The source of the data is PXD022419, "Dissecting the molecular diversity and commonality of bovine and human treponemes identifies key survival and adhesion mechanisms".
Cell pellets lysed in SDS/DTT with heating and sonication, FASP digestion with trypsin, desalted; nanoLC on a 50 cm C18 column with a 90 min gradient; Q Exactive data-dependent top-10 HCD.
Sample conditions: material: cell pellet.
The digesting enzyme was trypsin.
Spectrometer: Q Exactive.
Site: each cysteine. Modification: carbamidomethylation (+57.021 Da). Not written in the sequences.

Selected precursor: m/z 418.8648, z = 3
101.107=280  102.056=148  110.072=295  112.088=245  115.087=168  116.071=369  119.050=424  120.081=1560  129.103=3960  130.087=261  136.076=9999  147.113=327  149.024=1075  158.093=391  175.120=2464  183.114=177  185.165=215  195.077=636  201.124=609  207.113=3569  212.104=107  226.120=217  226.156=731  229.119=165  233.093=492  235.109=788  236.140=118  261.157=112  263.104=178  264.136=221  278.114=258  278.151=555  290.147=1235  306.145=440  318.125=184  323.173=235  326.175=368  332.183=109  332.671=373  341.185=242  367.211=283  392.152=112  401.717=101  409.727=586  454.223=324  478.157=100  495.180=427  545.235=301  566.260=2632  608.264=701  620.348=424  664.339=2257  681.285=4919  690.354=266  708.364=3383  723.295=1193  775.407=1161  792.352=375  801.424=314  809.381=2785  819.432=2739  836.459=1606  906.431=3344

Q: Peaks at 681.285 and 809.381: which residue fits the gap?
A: Observed 128.096, residue mass 128.095, matched to lysine (K).

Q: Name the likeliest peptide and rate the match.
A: AYNPKDFEDR (0.99)

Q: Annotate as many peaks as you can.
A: immonium K = 101.11; immonium E = 102.06; immonium R-NH3 = 112.09; immonium F = 120.08; immonium Y = 136.08; y1-NH3 = 158.09; y1 = 175.12; a2 = 207.11; internal NP = 212.10; internal PK = 226.16; b2 = 235.11; internal DF = 263.10; internal YN = 278.11; y2 = 290.15; internal PKD = 341.19; y4 = 566.26; y5 = 681.29; y6-NH3 = 792.35; y6 = 809.38; y7 = 906.43

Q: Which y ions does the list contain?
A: y1, y2, y4, y5, y6 and y7.

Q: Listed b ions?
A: b2.

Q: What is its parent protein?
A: Valine--tRNA ligase (valS, A0A0B7H1N8, Treponema phagedenis), residues 13 to 22; the same sequence is also encoded elsewhere (other genes: 1).

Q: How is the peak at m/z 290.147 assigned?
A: That peak, m/z 290.147, is y2: the last 2 residues (DR), charge 1+.